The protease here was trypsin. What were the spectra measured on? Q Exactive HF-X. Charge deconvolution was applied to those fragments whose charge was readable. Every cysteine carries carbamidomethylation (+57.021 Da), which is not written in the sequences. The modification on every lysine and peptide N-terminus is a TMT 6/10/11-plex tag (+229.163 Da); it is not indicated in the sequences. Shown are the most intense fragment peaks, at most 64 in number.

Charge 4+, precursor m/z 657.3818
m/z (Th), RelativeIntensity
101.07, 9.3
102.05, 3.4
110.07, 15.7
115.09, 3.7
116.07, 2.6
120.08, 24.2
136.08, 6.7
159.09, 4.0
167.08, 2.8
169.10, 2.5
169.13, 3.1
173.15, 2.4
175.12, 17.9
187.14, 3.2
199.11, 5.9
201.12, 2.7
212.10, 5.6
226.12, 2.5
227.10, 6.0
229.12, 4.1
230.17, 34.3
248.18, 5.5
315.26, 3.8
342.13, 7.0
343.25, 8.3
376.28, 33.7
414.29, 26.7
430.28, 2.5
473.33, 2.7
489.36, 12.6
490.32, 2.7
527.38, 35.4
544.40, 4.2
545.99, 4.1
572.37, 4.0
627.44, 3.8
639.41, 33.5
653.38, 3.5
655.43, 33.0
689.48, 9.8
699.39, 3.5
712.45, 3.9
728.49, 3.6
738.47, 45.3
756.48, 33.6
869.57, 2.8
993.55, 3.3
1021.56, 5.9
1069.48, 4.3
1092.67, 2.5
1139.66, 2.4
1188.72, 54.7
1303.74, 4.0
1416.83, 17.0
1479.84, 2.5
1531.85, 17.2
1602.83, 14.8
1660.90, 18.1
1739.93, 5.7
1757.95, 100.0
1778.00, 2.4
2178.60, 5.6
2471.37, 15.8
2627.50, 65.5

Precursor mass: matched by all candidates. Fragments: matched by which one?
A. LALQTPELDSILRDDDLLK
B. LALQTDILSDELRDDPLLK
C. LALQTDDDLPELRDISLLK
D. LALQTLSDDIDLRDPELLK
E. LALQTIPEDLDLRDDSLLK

Answer: E
Counting the matched b and y ions gives 9 for A, 7 for B, 8 for C, 9 for D and 15 for E.

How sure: 0.99
Assignments:
1757.95 → y13
1188.72 → y8
738.47 → b5-H2O
527.38 → b3
230.17 → whole tag
376.28 → y1
756.48 → b5
655.43 → b4
414.29 → b2
1660.90 → y12
1531.85 → y11
1416.83 → y10
489.36 → y2
689.48 → y4
101.07 → Q immonium
343.25 → b1
342.13 → internal PED
227.10 → internal PE
199.11 → internal PE-CO
1739.93 → y13-H2O
229.12 → internal DL
1303.74 → y9
315.26 → a1
627.44 → a4
728.49 → a5
102.05 → E immonium
869.57 → b6
201.12 → internal SL